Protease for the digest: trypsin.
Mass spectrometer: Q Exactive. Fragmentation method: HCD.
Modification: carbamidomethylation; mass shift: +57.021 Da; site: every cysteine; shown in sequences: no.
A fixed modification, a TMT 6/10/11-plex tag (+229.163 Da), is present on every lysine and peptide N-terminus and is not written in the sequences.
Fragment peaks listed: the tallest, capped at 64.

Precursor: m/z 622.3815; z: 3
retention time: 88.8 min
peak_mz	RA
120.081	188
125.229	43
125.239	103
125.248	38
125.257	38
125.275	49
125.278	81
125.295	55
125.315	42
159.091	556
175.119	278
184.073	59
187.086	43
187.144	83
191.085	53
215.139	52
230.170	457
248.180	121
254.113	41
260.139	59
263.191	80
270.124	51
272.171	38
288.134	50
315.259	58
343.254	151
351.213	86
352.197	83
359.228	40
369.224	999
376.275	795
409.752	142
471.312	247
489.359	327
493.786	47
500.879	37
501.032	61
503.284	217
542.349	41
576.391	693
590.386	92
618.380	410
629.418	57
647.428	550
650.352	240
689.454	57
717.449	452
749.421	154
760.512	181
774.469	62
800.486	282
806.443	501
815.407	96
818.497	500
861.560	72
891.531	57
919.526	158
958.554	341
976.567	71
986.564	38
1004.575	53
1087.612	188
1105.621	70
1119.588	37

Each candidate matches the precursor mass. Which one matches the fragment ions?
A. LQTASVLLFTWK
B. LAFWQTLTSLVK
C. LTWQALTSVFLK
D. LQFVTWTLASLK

Candidate D.

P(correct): 0.99
Identified fragments: 120.08 [F immonium], 159.09 [W immonium], 187.14 [int(TL-CO)], 215.14 [int(TL)], 230.17 [cleaved tag], 260.14 [int(TW-CO)], 270.12 [int(TW-H2O)], 288.13 [int(TW)], 315.26 [a1], 343.25 [b1], 376.28 [y1], 471.31 [b2], 489.36 [y2], 576.39 [y3], 590.39 [a3], 618.38 [b3], 629.42 [y4-H2O], 647.43 [y4], 689.45 [a4], 717.45 [b4], 760.51 [y5], 800.49 [b5-H2O], 818.50 [b5], 861.56 [y6], 986.56 [b6-H2O], 1004.58 [b6], 1087.61 [b7-H2O], 1105.62 [b7]